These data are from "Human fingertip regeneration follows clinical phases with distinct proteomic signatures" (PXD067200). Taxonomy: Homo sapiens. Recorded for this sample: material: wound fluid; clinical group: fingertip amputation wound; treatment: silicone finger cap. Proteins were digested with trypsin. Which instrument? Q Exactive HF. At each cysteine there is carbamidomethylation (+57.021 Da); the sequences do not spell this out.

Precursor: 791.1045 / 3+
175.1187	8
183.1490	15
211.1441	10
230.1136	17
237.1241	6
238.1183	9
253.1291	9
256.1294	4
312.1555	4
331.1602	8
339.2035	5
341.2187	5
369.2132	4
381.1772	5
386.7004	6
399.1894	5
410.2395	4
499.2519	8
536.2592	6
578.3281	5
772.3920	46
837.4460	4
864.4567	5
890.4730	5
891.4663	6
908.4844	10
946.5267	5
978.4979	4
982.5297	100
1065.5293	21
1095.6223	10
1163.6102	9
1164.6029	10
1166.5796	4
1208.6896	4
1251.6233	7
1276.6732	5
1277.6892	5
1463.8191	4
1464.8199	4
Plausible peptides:
1) TQTPAPIQAPSAILPLPGQSVER	90%
Formula: C105H175N29O33
Theoretical neutral mass: 2370.2907 Da
Precursor mass error: +0.4 ppm
Bond coverage: 10 of 22
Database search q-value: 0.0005
Source protein: Inter-alpha-trypsin inhibitor heavy chain H4 (ITIH4, Q14624)
Residues: 723-745
Species: Homo sapiens
Ions assigned:
175.1187	8 y1
183.1490	15 internal PI-28
211.1441	10 internal PI
230.1136	17 b2
237.1241	6 y4-17^2
238.1183	9 internal APS-18
253.1291	9 ?
256.1294	4 internal APS
312.1555	4 ?
331.1602	8 b3
339.2035	5 internal PIQ
341.2187	5 ?
369.2132	4 internal PSAI
381.1772	5 ?
386.7004	6 y7^2
399.1894	5 ?
410.2395	4 internal APIQ
499.2519	8 b5
536.2592	6 ?
578.3281	5 internal PAPIQA
772.3920	46 y7
837.4460	4 b8
864.4567	5 ?
890.4730	5 b9-18
891.4663	6 b9-17
908.4844	10 b9
946.5267	5 ?
978.4979	4 ?
982.5297	100 y9
1065.5293	21 ?
1095.6223	10 y10
1163.6102	9 b12
1164.6029	10 ?
1166.5796	4 ?
1208.6896	4 y11
1251.6233	7 ?
1276.6732	5 b13
1277.6892	5 ?
1463.8191	4 y14
1464.8199	4 y14 iso1